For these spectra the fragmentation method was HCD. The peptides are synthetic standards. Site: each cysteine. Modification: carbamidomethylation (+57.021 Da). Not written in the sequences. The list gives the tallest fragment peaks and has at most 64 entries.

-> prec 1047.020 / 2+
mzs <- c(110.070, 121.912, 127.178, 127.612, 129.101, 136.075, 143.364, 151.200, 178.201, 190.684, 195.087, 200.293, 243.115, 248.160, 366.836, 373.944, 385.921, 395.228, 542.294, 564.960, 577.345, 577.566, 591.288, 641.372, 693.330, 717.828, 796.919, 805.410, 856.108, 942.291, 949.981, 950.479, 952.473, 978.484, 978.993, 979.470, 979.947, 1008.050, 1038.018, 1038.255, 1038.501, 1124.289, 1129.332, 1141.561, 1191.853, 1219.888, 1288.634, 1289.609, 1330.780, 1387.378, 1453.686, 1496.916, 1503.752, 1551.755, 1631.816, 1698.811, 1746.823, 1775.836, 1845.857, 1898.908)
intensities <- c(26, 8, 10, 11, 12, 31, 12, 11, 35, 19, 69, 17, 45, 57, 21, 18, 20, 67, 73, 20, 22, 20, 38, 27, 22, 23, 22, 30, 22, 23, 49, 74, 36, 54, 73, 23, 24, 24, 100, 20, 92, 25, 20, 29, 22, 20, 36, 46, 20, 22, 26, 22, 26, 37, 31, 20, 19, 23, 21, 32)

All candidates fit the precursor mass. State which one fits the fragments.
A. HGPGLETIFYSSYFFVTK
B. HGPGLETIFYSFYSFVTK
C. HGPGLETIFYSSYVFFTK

Option: C; peptide: HGPGLETIFYSSYVFFTK. Match counts for b and y ions: 14 for A, 12 for B and 17 for C.

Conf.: firm
Peak labels: 110.070 -> immonium H | 129.101 -> y1-H2O | 136.075 -> immonium Y | 195.087 -> b2 | 248.160 -> y2 | 395.228 -> y3 | 542.294 -> y4 | 591.288 -> b6 | 641.372 -> y5 | 717.828 -> b13-H2O^2 | 805.410 -> b8 | 949.981 -> y16^2 | 950.479 -> y16^2 iso1 | 952.473 -> b9 | 978.484 -> y8 | 1038.018 -> prec-H2O^2 | 1038.501 -> prec-NH3^2 | 1141.561 -> y9 | 1288.634 -> y10 | 1289.609 -> b12 | 1551.755 -> b14 | 1631.816 -> y13 | 1698.811 -> b15 | 1845.857 -> b16